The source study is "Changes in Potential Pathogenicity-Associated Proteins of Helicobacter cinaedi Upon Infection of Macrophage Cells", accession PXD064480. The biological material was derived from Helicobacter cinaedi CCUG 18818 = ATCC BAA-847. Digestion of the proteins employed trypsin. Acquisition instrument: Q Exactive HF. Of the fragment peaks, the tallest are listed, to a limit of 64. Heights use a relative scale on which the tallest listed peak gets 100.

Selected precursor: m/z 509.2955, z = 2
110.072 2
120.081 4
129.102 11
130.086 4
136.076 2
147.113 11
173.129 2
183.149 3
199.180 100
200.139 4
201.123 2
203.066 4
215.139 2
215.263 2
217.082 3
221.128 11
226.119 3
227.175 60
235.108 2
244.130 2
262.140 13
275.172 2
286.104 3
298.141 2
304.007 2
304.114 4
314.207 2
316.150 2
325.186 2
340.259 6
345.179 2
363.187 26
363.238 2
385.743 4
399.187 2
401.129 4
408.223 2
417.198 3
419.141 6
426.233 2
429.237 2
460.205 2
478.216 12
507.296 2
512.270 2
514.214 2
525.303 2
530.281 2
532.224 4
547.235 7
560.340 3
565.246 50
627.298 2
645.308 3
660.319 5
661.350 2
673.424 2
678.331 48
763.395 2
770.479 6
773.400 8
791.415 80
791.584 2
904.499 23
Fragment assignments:
y1-H2O 129.102
y1-NH3 130.086
y1 147.113
int(LS-CO) 173.129
a2 199.180
int(LS) 201.123
int(SD) 203.066
int(DT) 217.082
b2 227.175
y2-H2O 244.130
y2 262.140
int(SDT-H2O) 286.104
int(LSD-H2O) 298.141
int(SDT) 304.114
int(LLS) 314.207
int(LSD) 316.150
b3 340.259
y3-H2O 345.179
y3 363.187
int(LSDT) 417.198
int(SDTD) 419.141
int(LLSD) 429.237
y4-H2O 460.205
y4 478.216
y5-H2O 547.235
y5 565.246
y6-H2O 660.319
y6 678.331
y7-H2O 773.400
y7 791.415
y8 904.499
Putative peptide: ILLLSDTDK (99%)
Molecular formula: C45H80N10O16
Calculated monoisotopic mass: 1016.5754 Da
Mass error: +1.1 ppm
Explained intensity: 85%
Cleavages seen: 8 of 8
Measured neutral mass: 1016.576 Da
Order not shown by the fragments: none